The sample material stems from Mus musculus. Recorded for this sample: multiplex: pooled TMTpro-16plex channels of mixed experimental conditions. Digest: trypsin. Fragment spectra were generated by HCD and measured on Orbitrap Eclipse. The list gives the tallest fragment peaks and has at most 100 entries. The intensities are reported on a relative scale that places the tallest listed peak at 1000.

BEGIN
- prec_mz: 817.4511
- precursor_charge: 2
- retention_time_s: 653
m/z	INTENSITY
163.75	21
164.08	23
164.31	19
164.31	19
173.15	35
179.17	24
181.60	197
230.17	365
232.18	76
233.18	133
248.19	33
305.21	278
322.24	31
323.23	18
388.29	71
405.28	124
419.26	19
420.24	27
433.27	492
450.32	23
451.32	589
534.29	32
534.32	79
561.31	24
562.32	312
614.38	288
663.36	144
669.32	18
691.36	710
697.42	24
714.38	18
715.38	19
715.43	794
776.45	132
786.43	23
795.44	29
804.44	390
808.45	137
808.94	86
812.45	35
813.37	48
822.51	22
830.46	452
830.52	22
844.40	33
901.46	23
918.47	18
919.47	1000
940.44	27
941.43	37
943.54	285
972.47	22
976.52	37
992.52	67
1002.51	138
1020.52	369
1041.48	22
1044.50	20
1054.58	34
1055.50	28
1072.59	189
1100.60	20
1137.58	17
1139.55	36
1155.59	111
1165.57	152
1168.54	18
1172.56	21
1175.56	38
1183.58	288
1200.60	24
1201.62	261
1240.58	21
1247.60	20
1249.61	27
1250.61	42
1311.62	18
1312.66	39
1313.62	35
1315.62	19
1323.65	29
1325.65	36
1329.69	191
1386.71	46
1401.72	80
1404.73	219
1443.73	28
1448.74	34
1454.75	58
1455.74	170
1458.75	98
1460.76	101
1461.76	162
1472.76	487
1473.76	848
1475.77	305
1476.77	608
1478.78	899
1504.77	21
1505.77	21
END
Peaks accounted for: b5+ = 919.47, y3+ = 715.43, b3+ = 691.36, y1+ = 451.32, b1+ = 433.27, y4+ = 830.46, b4+ = 804.44, b6+ = 1020.52, b2+ = 562.32, y2+ = 614.38, b7+ = 1183.58, y5+ = 943.54, tag ion = 305.21, y7+ = 1201.62, y6+ = 1072.59, b7-H2O+ = 1165.57, a3+ = 663.36, b6-H2O+ = 1002.51, precursor-H2O++ = 808.45, a4+ = 776.45, a1+ = 405.28, a7+ = 1155.59, precursor-NH3++ = 808.94, a2+ = 534.32, a6+ = 992.52, y4-H2O+ = 812.45, y6-H2O+ = 1054.58, y3-H2O+ = 697.42, b5-H2O+ = 901.46, b4-H2O+ = 786.43
Call: (+304.21)-QEEIDTYK(+304.21) - 0.99
Formula: C60[13C]14H118N12[15N]4O24 | Matched intensity: 55%